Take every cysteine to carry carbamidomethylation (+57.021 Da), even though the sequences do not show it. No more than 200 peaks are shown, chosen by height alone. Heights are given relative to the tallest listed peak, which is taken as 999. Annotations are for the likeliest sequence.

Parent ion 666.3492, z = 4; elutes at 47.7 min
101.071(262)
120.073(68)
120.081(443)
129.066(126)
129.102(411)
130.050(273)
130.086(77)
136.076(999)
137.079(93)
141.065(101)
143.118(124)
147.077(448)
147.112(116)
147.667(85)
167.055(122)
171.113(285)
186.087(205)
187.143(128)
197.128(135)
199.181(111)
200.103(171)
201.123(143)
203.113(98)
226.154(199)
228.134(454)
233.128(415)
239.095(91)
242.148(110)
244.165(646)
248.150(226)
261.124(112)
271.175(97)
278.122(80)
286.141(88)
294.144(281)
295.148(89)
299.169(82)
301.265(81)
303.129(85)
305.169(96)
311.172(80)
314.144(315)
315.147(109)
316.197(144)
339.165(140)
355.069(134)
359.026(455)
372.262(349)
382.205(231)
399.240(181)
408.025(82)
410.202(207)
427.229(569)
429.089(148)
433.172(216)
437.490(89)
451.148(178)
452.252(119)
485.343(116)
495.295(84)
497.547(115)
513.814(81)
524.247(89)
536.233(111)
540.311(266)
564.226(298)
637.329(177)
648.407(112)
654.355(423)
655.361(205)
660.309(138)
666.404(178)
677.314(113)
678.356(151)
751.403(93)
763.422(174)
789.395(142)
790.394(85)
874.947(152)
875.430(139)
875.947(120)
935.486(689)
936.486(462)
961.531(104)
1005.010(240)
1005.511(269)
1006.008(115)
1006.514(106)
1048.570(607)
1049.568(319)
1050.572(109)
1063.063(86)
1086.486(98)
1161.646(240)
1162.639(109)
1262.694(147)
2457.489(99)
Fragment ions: 147.112 y1, 244.165 y2, 372.262 y3, 485.343 y4, 648.407 y5, 763.422 y6, 935.486 y8, 1048.570 y9, 1161.646 y10, 1262.694 y11, 874.947 y16^2+, 1005.010 y18^2+, 171.113 b2, 228.134 b3, 299.169 b4, 427.229 b5, 540.311 b6, 654.355 b7, 751.403 b8, 129.102 y1-H2O, 130.086 y1-NH3, 226.154 y2-H2O, 316.197 y5-NH3^2+, 410.202 b5-NH3, 637.329 b7-NH3, 143.118 a2, 271.175 a4, 129.066 GA internal, 186.087 GGA internal, 200.103 AQ internal, 233.128 PY-CO internal, 242.148 QI internal, 261.124 PY internal, 286.141 GDL internal, 303.129 NST internal, 314.144 GGAQ internal, 433.172 PYGD internal, 101.071 Q immonium, 136.076 Y immonium, 137.079 Y immonium isotope, 315.147 GGAQ internal isotope, 655.361 b7 isotope, 936.486 y8 isotope, 1005.511 y18^2+ isotope, 1006.008 y18^2+ 2nd isotope, 1006.514 y18^2+ 3rd isotope, 1049.568 y9 isotope, 1050.572 y9 2nd isotope
Best match: IGGAQINPYGDLNSTIIGDDYIKPK (almost certain, 99%)
Mods: none
Formula: C119H188N30O39
Calculated mass: 2661.3650 Da
Explained intensity: 62%
Backbone bonds with an ion: 18 of 24
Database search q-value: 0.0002
Measured neutral mass: 2661.368 Da

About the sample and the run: Protease used: trypsin. Acquisition: HCD on Q Exactive HF.